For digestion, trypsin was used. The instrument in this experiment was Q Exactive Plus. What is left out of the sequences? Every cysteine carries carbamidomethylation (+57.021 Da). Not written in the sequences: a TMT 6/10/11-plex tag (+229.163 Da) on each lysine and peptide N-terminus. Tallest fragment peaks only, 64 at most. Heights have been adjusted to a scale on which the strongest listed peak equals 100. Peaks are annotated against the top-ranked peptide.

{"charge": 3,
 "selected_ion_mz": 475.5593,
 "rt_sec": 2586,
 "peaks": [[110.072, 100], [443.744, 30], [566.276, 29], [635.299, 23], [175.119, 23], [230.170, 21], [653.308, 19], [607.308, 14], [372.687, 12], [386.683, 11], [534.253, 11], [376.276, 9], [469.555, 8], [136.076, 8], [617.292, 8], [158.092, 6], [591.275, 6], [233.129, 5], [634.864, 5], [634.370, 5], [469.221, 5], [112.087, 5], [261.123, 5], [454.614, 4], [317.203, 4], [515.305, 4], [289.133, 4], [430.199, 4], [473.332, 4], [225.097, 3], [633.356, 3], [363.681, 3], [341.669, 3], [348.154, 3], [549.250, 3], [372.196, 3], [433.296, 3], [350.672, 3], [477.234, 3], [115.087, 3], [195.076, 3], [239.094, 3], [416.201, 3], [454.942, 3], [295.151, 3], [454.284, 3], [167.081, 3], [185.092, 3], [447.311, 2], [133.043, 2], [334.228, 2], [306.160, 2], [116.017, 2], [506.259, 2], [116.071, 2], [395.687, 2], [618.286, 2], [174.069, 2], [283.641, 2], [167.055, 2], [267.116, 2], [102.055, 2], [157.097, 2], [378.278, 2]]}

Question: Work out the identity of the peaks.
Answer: 175.119 = y1 +R, 306.160 = y2 +M, 469.221 = y3 +Y, 566.276 = y4 +P, 283.641 = y4++, 653.308 = y5 +S, 395.687 = y6++ +H, 317.203 = b1 +S, 477.234 = b2 +C, 534.253 = b3 +G, 635.299 = b4 +T, 386.683 = b5++ +H, 430.199 = b6++ +S, 158.092 = y1-NH3, 289.133 = y2-NH3, 549.250 = y4-NH3, 617.292 = b4-H2O, 506.259 = a3, 607.308 = a4, 469.555 = parent-H2O+++, 157.097 = internal SP-CO, 167.081 = internal SP-H2O, 185.092 = internal SP, 225.097 = internal HS, 233.129 = internal PY-CO, 261.123 = internal PY, 348.154 = internal SPY, 110.072 = imm. H, 112.087 = imm. R-NH3, 133.043 = imm. C(cam), 136.076 = imm. Y, 230.170 = cleaved tag

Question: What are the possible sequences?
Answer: SCGTHSPYMR (99%)